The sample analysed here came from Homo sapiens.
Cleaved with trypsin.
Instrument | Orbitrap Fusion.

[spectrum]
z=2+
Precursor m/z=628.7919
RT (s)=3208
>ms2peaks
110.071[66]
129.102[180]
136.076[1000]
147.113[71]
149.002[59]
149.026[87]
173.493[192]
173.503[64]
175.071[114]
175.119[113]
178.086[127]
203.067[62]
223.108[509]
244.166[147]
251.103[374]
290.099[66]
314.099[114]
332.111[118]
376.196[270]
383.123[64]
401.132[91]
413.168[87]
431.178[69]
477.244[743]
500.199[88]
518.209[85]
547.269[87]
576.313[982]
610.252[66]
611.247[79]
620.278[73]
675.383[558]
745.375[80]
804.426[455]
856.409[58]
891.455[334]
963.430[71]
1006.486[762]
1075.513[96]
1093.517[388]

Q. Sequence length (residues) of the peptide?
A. The peptide is 12 residues long.

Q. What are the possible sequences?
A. YSN[Deamidated]SEVVTGSGR
Chance of being right: 99%

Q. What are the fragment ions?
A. 175.119 (y(1)); 376.196 (y(4)); 477.244 (y(5)); 576.313 (y(6)); 675.383 (y(7)); 804.426 (y(8)); 891.455 (y(9)); 1006.486 (y(10)); 1093.517 (y(11)); 251.103 (b(2)); 1075.513 (y(11)-H2O); 223.108 (a(2)); 620.278 (precursor-NH3²⁺); 175.071 (int(SN[Deamidated]-CO)); 203.067 (int(SN[Deamidated])); 290.099 (int(SN[Deamidated]S)); 314.099 (int(N[Deamidated]SE-H2O)); 332.111 (int(N[Deamidated]SE)); 431.178 (int(N[Deamidated]SEV)); 136.076 (Y immonium)

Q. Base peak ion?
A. Peak m/z 136.076 -> Y immonium: the immonium ion of tyrosine.